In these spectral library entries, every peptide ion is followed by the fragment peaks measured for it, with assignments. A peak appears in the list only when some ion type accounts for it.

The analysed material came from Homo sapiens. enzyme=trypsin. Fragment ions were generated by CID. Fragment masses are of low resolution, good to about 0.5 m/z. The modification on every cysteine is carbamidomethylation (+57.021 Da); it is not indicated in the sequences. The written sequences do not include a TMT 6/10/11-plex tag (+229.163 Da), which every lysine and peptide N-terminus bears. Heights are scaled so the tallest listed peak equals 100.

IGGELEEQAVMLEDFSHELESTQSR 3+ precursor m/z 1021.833
586.32(37) b4+, 699.43(39) b5+, 707.36(31) y6+, 820.40(73) y7+, 821.36(39) y7+ iso1, 828.41(58) b6+, 829.39(34) b6+ iso1, 949.49(66) y8+,
950.47(49) y8+ iso1, 1086.52(60) y9+, 1118.53(100) y19++, 1173.53(46) y10+, 1243.84(61) b20++, 1255.64(70) b10+, 1256.63(44) b10+ iso1, 1320.57(34) y11+,
1321.57(34) y11+ iso1, 1332.66(27) y23++, 1435.54(30) y12+
Estimated confidence: very high, 99%